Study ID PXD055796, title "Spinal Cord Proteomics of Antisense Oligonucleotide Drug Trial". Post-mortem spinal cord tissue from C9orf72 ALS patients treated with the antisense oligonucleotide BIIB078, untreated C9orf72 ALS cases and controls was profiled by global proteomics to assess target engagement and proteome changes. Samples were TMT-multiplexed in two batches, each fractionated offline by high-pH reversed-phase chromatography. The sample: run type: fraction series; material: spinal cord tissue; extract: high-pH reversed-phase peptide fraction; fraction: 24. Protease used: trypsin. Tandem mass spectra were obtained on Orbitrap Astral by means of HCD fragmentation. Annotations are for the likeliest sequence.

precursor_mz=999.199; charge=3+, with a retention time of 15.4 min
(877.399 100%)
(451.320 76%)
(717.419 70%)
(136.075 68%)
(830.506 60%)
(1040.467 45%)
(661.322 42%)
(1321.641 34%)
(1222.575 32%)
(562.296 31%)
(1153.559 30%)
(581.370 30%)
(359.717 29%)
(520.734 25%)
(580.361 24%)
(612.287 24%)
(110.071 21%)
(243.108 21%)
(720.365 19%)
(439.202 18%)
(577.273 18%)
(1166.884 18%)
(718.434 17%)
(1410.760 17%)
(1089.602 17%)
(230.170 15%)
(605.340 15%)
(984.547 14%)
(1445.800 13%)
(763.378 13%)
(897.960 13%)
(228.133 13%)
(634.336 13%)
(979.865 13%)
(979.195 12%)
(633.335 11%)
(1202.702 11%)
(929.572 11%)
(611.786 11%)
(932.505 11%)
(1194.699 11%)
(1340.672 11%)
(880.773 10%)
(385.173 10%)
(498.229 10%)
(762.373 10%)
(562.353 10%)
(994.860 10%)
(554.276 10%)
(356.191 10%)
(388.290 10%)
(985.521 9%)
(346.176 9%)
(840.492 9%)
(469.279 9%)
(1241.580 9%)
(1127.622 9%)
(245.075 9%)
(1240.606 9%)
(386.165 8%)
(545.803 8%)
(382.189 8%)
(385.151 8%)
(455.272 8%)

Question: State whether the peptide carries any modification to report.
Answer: Yes, record a TMTpro tag on the N-terminus, carbamidomethylation on C2, carbamidomethylation on C15 and a TMTpro tag on K20.

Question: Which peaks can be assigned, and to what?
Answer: 451.320 = y1; 580.361 = y2; 717.419 = y3; 830.506 = y4; 929.572 = y5; 1089.602 = y6; 1202.702 = y7; 562.296 = b2; 633.335 = b3; 762.373 = b4; 877.399 = b5; 1040.467 = b6; 1153.559 = b7; 562.353 = y2-H2O; 1222.575 = b8-H2O; 1321.641 = b9-H2O; 605.340 = a3; 228.133 = internal-LN; 243.108 = internal-NQ; 245.075 = internal-ED; 356.191 = internal-LNQ; 469.279 = internal-LNQL; 110.071 = immonium H; 136.075 = immonium Y

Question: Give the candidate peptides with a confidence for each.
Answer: (tmtpro)-PC(cam)AEDYLSVVLNQLC(cam)VLHEK(tmtpro)
Match confidence: high

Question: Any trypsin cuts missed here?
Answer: No site was missed.

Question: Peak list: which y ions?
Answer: y1, y2, y3, y4, y5, y6 and y7.